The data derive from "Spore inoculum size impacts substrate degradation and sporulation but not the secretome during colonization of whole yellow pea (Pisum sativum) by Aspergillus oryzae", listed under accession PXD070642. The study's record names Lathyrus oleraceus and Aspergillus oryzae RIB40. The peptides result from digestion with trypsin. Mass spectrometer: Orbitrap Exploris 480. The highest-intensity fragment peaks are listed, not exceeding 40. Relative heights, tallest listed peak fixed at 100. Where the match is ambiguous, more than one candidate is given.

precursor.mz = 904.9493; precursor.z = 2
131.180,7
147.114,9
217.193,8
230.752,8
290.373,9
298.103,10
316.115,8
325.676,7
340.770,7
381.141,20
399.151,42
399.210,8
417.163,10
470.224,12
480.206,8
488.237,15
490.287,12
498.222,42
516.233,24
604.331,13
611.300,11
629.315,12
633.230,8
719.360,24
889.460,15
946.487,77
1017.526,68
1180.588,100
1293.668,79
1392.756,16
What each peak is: 147.11 (y1 +K), 490.29 (y4 +TIE), 604.33 (y5 +N), 719.36 (y6 +D), 889.46 (y8 +GI), 946.49 (y9 +G), 1017.53 (y10 +A), 1180.59 (y11 +Y), 1293.67 (y12 +I), 1392.76 (y13 +V), 316.12 (b3 +EAD), 417.16 (b4 +T), 516.23 (b5 +V), 629.32 (b6 +I), 298.10 (b3-H2O), 399.15 (b4-H2O), 498.22 (b5-H2O), 611.30 (b6-H2O), 488.24 (a5)
Proposed peptide: EADTVIYAGGIDNTIEK
Estimated confidence: confident
Precursor mass error: +0.0 ppm | Explained intensity: 85% | Backbone bonds with an ion: 11 of 16 | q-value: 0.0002 | Protein's organism: Aspergillus oryzae | Observed mass: 1807.884 Da | Stretches of unproven order: E1-D3, G10-I11, T14-E16